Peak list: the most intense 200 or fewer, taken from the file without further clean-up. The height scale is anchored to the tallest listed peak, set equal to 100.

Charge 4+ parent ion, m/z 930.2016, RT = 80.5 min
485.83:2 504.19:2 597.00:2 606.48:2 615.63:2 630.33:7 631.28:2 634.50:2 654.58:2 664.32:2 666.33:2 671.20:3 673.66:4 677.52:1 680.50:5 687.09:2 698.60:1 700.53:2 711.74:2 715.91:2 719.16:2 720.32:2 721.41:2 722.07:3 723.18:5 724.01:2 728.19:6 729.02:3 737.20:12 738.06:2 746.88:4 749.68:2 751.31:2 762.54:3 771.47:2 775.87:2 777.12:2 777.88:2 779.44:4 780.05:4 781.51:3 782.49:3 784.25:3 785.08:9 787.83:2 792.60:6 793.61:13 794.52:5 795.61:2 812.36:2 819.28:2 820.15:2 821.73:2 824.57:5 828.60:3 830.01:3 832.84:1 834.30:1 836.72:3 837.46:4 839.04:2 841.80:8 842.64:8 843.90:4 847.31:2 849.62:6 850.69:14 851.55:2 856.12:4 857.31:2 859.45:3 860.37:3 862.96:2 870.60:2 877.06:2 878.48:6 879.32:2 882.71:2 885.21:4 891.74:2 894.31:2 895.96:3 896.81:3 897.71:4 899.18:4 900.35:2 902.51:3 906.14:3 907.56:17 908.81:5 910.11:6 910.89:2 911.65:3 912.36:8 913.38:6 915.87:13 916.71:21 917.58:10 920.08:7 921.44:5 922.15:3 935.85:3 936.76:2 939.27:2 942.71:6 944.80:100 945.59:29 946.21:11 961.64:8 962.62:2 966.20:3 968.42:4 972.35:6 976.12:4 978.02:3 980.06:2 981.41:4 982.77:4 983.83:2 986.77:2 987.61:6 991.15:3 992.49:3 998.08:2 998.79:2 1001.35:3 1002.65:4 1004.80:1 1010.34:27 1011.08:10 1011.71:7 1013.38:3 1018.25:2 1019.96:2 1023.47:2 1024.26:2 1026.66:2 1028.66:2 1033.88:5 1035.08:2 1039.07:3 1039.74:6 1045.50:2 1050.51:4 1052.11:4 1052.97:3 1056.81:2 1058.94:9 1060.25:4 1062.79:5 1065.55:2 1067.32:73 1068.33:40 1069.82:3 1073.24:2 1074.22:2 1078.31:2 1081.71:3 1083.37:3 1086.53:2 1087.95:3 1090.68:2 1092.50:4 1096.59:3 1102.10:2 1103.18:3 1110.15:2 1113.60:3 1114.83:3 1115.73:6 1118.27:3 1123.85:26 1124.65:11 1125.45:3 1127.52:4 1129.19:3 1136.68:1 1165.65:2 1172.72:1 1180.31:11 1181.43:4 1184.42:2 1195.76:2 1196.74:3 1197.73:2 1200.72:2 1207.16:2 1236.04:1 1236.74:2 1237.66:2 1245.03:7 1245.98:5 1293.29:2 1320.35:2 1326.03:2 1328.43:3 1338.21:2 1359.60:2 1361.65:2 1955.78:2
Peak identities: [(944.80, "y16++"), (1010.34, "y17++"), (1123.85, "y19++"), (1180.31, "y20++"), (1067.32, "b9+"), (737.20, "b12++"), (793.61, "b13++"), (850.69, "b14++"), (915.87, "b15++"), (907.56, "y8+ or b15-NH3++"), (1068.33, "b9+ isotope")]
Leading candidate: FN(deam)KDQQSAFYEILNMPNLNEEQRN(deam)GFIQSLK (0.25); alternatively FNKDQQ(deam)SAFYEILNMPNLNEEQRN(deam)GFIQSLK (0.15); alternatively FNKDQ(deam)QSAFYEILNMPNLNEEQRN(deam)GFIQSLK (0.15)
Measured neutral mass: 3716.777 Da

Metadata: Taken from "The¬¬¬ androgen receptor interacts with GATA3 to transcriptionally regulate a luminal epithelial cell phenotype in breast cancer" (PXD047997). The specimen is from Homo sapiens. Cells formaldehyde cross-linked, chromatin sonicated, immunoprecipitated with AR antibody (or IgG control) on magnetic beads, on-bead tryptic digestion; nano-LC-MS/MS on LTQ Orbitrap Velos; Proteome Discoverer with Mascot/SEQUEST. The sample: material: breast cancer cell line chromatin; extract: chromatin immunoprecipitation (RIME). Protease used: trypsin. Peptides were fragmented with CID and the spectra were recorded on LTQ Orbitrap Velos. Fragment m/z values are accurate only to about 0.5.